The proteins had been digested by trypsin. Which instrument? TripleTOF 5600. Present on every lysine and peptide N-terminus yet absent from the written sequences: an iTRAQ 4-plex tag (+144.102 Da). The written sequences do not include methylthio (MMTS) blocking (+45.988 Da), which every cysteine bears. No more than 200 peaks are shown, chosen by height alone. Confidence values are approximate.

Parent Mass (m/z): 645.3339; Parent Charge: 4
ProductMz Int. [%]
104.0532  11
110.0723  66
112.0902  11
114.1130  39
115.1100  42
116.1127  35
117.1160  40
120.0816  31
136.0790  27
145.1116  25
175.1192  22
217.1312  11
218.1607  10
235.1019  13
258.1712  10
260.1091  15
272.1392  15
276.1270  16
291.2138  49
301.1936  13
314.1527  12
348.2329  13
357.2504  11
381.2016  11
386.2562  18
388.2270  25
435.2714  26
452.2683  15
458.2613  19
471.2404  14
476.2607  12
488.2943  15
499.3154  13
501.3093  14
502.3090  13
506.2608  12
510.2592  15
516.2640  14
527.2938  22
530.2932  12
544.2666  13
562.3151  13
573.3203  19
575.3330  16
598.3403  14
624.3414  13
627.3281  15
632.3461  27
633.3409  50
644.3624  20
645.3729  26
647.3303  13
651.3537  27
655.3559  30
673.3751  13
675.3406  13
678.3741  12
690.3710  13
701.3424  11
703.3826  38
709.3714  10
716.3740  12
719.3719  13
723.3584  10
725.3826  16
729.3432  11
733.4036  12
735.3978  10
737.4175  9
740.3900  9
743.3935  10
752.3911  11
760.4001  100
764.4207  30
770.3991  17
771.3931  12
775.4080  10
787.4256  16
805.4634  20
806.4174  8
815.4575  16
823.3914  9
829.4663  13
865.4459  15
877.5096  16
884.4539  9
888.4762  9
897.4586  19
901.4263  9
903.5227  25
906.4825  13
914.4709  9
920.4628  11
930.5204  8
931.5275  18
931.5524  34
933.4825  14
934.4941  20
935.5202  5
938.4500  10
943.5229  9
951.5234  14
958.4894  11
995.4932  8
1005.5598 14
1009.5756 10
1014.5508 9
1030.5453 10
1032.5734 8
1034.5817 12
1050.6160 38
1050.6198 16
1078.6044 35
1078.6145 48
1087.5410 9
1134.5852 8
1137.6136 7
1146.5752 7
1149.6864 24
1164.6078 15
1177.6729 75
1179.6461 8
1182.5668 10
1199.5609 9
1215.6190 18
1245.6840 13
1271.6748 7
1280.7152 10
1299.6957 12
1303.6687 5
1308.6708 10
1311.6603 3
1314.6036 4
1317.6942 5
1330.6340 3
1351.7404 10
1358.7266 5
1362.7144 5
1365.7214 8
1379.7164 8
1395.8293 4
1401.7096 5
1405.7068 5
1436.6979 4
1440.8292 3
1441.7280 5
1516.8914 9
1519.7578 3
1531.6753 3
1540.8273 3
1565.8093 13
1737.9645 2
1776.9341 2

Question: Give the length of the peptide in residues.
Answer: Residue count: 22.

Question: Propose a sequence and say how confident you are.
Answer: TTFRPIAFVMASTNHGAMIVNR
P(correct): 0.99

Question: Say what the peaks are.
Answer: Imm-M at 104.0532, Imm-H at 110.0723, reporter at 114.1130, reporter at 115.1100, reporter at 116.1127, reporter at 117.1160, Imm-F at 120.0816, y1+ at 175.1192, a1+ at 218.1607, y2-NH3+ at 272.1392, y3+ at 388.2270, b3-H2O+ at 476.2607, y4+ at 501.3093, y9++ at 506.2608, y5+ at 632.3461, b4-NH3+ at 633.3409, b11++ at 690.3710, y13++ at 701.3424, y6+ at 703.3826, b12-NH3++ at 725.3826, y7-NH3+ at 743.3935, y7+ at 760.4001, b13-H2O++ at 775.4080, y8+ at 897.4586, b7+ at 931.5524, a8+ at 1050.6160, b8+ at 1078.6145, b19-NH3++ at 1087.5410, a9+ at 1149.6864, b9+ at 1177.6729, y11-NH3+ at 1182.5668, y11+ at 1199.5609, b11-NH3+ at 1362.7144